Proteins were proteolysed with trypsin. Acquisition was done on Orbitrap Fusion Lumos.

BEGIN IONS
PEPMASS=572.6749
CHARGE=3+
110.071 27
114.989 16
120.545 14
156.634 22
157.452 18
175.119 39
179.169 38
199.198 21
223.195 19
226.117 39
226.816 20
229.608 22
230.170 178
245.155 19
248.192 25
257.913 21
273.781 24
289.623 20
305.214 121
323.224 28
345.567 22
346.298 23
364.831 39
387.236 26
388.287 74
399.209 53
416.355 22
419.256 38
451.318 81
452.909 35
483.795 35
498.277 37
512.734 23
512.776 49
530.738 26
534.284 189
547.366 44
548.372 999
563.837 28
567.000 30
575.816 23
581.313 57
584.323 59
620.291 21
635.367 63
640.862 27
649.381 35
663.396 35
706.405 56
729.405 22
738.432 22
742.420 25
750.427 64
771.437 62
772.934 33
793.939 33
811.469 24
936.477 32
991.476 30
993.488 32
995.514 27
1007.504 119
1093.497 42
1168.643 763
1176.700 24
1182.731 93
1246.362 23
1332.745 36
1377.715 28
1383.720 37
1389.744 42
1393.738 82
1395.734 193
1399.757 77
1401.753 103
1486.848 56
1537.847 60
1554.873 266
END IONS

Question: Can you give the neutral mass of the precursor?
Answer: 1715.003 Da. Working: subtract the proton mass 1.00728 from the m/z, then multiply by 3.

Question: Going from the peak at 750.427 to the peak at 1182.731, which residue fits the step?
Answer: The difference is 432.304, which corresponds to lysine (K) with a TMTpro tag, residue mass 432.302.

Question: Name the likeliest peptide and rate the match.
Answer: [TMTpro]-NDK[TMTpro]SDPK[TMTpro]
ID confidence: 0.99
Other possibilities: none

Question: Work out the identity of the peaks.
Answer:
m/z 305.214: tag ion
m/z 419.256: b1
m/z 451.318: y1
m/z 483.795: b3(2+)
m/z 534.284: b2
m/z 548.372: y2
m/z 567.000: prec-17(3+)
m/z 575.816: b5-18(2+)
m/z 635.367: DK[TMTpro]S internal
m/z 640.862: y6-17(2+)
m/z 649.381: y6(2+)
m/z 663.396: y3
m/z 750.427: y4
m/z 1168.643: b5
m/z 1182.731: y5

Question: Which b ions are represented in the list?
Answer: b1, b2, b3 and b5.

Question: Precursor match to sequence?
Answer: That is an error of -0.4 ppm, since the calculated m/z is 572.6751.